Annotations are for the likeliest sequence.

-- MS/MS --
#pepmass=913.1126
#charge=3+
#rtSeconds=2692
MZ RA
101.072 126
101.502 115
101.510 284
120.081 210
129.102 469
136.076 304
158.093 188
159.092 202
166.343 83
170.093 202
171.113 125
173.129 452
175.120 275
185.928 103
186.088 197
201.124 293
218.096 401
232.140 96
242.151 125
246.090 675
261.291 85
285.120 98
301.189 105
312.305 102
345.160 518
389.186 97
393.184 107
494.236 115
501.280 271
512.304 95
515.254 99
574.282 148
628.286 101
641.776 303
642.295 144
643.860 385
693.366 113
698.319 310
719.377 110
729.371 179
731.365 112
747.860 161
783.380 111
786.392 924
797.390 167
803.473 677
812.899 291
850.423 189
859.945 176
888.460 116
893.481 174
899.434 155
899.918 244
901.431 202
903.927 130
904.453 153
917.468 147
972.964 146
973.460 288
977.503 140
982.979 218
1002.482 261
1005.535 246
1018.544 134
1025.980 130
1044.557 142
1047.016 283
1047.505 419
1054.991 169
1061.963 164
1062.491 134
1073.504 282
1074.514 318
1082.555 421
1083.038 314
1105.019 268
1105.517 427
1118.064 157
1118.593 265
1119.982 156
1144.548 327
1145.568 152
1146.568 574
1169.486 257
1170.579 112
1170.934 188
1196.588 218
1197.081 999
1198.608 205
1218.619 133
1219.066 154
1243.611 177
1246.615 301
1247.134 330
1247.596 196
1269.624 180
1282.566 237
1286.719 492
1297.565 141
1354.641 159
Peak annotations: y1 +R (175.120) | y2 +G (232.140) | y7 (850.423) | y11 (1354.641) | y15 2+ (899.434) | y16 2+ +F (972.964) | y18 2+ +TY (1105.019) | b2 +SI (201.124) | b21 2+ (1196.588) | y1-NH3 (158.093) | a2 (173.129) | immonium Q (101.072) | immonium F (120.081) | immonium Y (136.076) | y16 2+ 13C (973.460) | y18 2+ 13C (1105.517)
Leading candidate: SITGGITYFTDQVNYNLNKDFNGR
ID confidence: strong
Precursor mass error: +0.6 ppm
Matched intensity: 16%
Bond coverage: 9 of 23
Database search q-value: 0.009
Source protein: Peptidase S8 and S53 subtilisin kexin sedolisin (Celly_1303, F0RH90)
Position in protein: 240-263
Observed mass: 2736.316 Da

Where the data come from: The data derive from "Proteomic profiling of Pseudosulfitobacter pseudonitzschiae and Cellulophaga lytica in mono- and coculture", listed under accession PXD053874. Species listed for the study: Cellulophaga lytica and Pseudosulfitobacter pseudonitzschiae. Proteins were digested with trypsin. The measurements used Orbitrap Exploris 480 as the mass spectrometer and HCD for fragmentation.